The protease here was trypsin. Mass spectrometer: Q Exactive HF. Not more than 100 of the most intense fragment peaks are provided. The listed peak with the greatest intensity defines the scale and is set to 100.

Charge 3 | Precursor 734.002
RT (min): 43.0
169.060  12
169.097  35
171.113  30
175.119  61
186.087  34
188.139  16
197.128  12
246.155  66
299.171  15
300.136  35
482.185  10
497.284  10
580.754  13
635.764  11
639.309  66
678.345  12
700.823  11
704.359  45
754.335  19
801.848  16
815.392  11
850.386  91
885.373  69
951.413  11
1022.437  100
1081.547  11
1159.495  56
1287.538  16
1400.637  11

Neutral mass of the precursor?
First m/z − 1.00728, then × 3: 2198.984 Da.

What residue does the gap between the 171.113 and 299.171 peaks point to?
The spacing comes out at 128.058. That corresponds to glutamine (Q), residue mass 128.059.

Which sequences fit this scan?
  LGQSDPAMLQHHMDTYEAR: 99%

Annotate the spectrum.
y8 at 1022.437 | y14^2 at 850.386 | y7 at 885.373 | y5 at 639.309 | y2 at 246.155 | y1 at 175.119 | y9 at 1159.495 | int PA at 169.097 | int PAM at 300.136 | int GQ at 186.087 | b2 at 171.113 | y6 at 754.335 | y10 at 1287.538 | b3 at 299.171 | y11 at 1400.637 | y11^2 at 700.823 | y16^2 at 951.413 | y10-NH3^2 at 635.764